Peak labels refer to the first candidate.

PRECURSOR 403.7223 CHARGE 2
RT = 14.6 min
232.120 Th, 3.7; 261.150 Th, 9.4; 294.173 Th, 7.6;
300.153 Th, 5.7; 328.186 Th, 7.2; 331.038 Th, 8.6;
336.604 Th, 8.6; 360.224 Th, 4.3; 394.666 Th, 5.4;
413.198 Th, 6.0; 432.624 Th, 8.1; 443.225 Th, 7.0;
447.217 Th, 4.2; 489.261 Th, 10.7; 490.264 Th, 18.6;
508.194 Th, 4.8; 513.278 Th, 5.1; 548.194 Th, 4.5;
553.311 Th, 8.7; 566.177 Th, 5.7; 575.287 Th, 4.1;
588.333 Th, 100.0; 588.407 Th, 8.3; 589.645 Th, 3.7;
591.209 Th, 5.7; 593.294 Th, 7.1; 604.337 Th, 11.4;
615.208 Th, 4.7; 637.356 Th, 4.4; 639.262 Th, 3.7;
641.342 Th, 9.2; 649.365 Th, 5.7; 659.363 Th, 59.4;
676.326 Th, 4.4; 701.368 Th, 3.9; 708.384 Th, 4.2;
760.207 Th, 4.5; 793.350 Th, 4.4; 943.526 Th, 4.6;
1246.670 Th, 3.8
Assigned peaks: 261.150 -> y2, 300.153 -> int(AVE), 360.224 -> y3, 447.217 -> b4, 489.261 -> y4, 588.333 -> y5, 641.342 -> y6-18, 659.363 -> y6
Peptide candidates:
1) FAVEVNK	0.98
Precursor mass error: -4.2 ppm
Matched intensity: 51%
Taxon: Periconia digitata
Measured neutral mass: 805.430 Da
Stretches of unproven order: N6-K7

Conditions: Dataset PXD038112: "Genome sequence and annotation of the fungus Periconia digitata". organism=Periconia digitata. Sample conditions: strain: Y3 (CNCM I-4278); material: mycelium. Proteins were digested with trypsin. The mass spectrometer was timsTOF Pro.